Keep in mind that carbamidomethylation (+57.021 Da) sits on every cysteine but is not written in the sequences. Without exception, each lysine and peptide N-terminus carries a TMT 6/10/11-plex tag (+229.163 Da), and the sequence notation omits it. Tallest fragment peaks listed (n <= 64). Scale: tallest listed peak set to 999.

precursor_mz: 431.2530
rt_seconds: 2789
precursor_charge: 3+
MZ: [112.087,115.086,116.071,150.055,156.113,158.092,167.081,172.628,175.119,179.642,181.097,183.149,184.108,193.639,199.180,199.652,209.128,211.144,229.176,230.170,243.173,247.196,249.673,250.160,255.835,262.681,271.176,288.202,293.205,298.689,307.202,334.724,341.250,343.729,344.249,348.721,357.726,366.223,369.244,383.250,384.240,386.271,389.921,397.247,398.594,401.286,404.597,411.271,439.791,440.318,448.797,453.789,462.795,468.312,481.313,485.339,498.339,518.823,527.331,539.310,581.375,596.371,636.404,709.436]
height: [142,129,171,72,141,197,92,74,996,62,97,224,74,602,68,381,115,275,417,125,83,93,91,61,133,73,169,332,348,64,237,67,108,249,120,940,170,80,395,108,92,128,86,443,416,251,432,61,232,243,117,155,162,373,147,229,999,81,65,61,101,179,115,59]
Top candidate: RVQT[Phospho]PLLR (0.99)
Modifications: phosphorylation on T4
Precursor error: -0.3 ppm
Cleavages seen: 7 of 7
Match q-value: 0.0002
From protein: Septin-9 (SEPTIN9, Q9UHD8)
Measured neutral mass: 1290.737 Da
Peak assignments: 112.087 is immonium R-NH3, 158.092 is y1-NH3, 175.119 is y1, 183.149 is internal PL-CO, 193.639 is b1++, 211.144 is internal PL, 230.170 is tag ion, 243.173 is b2++, 249.673 is y4++, 271.176 is y2-NH3, 288.202 is y2, 298.689 is b3-NH3++, 307.202 is b3++, 348.721 is b4-H3PO4++, 386.271 is b1, 397.247 is b5-H3PO4++, 398.594 is precursor-H3PO4+++, 401.286 is y3, 453.789 is b6-H3PO4++, 468.312 is b2-NH3, 481.313 is y4-NH3, 485.339 is b2, 498.339 is y4, 581.375 is y5-H3PO4, 596.371 is b3-NH3, 709.436 is y6-H3PO4

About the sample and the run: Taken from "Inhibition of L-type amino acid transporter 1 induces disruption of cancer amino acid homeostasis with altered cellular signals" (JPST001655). Sample species: Homo sapiens. Sample conditions: material: biliary tract cancer cells; strain: KKU-213; time: 30 min; extract: Fe(III)-IMAC phosphopeptide enrichment. Protease used: trypsin. Measurements were performed with Q Exactive as the instrument.